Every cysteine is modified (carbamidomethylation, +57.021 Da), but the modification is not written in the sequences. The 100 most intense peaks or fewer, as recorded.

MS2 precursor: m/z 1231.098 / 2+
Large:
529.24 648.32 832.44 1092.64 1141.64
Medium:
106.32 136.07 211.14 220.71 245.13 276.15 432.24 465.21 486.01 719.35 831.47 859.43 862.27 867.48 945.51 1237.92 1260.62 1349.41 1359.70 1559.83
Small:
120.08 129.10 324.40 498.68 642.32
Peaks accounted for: 120.08 imm. F, 129.10 y1-H2O+, 136.07 imm. Y, 211.14 b2+, 245.13 int. PF, 276.15 y2+, 432.24 y4+, 465.21 int. PFYG, 648.32 y6+, 719.35 y7+, 832.44 y8+, 1141.64 y11+
Suggested sequence: IPFYGSYTEM[+15.9949]DPVIIASEGVEK (0.90)
Modified residues: oxidation on M10 | Elemental formula: C112H169N23O37S | Calculated mass: 2460.1770 Da | Intensity explained: 44% | Source protein: Signal recognition particle subunit SRP54 (SRP54, P61011) | Position in protein: 157-178 | Neutral mass: 2460.181 Da | Order taken from the database: I1-P2, F3-D11, P12-I14, S17-E18, G19-V20, E21-K22

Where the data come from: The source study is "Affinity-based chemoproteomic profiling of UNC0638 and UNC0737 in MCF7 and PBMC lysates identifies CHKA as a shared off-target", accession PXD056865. Sample species: Homo sapiens. Recorded for this sample: strain: peripheral blood mononuclear cells; material: whole cell lysate; extract: affinity pull-down on immobilised UNC0965 (biotinylated UNC0638). Digestion of the proteins employed trypsin. Instrument of acquisition: Q Exactive. Fragment m/z values are singly charged equivalents where a charge could be assigned, and as recorded otherwise.